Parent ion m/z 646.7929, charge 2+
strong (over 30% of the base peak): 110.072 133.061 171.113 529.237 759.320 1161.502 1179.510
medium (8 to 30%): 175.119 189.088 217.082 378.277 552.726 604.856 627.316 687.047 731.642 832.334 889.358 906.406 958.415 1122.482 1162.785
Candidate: IGSEFTEHTSAN
Reliability: 99%
Alternative assignments: none found
Matched peaks: 1179.51: y11, 133.06: y1, 171.11: b2, 529.24: y5, 1161.50: y11-H2O, 759.32: y7, 110.07: imm. H, 889.36: y8-NH3, 1122.48: y10, 217.08: internal SE, 906.41: y8, 189.09: internal TS, 552.73: y10-H2O^2+

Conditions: The sample analysed here came from Saccharomyces cerevisiae. Recorded for this sample: material: mitochondria. Enzyme: trypsin. Spectrometer: Orbitrap Exploris 480.